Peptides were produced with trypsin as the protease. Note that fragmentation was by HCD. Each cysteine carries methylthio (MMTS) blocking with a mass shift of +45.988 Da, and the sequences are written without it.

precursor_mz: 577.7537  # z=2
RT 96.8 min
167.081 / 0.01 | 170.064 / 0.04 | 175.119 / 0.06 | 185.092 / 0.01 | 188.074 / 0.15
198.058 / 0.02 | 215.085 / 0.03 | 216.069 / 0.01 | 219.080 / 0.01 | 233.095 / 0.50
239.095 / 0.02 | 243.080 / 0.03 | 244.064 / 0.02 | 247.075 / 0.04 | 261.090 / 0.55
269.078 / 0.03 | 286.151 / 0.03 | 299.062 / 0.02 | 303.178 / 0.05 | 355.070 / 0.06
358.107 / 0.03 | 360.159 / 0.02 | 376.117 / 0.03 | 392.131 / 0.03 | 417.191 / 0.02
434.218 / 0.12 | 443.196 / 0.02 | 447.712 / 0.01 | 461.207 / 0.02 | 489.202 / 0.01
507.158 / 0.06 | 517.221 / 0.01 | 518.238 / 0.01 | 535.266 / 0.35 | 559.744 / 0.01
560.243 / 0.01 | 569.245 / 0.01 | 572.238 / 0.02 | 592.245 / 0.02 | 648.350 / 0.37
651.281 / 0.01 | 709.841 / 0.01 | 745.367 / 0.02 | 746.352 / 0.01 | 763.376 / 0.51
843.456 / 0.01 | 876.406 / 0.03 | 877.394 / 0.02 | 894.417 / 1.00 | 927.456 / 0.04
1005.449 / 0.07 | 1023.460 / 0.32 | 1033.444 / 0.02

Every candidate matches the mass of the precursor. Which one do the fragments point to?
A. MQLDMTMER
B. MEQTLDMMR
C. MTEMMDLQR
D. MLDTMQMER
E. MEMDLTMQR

Chosen: E (MEMDLTMQR). Count of matched b and y ions: 2 for A, 5 for B, 4 for C, 5 for D and 12 for E.

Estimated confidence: 99%
Interpreted peaks:
m/z 175.119: y1
m/z 219.080: int MD-28
m/z 233.095: a2
m/z 243.080: b2-18
m/z 247.075: int MD
m/z 261.090: b2
m/z 286.151: y2-17
m/z 303.178: y2
m/z 358.107: int EMD-18
m/z 360.159: int MDL
m/z 376.117: int EMD
m/z 392.131: b3
m/z 417.191: y3-17
m/z 434.218: y3
m/z 447.712: y7(2+)
m/z 461.207: int MDLT
m/z 489.202: int EMDL
m/z 507.158: b4
m/z 518.238: y4-17
m/z 535.266: y4
m/z 569.245: parent-17(2+)
m/z 648.350: y5
m/z 745.367: y6-18
m/z 746.352: y6-17
m/z 763.376: y6
m/z 876.406: y7-18
m/z 877.394: y7-17
m/z 894.417: y7
m/z 1005.449: y8-18
m/z 1023.460: y8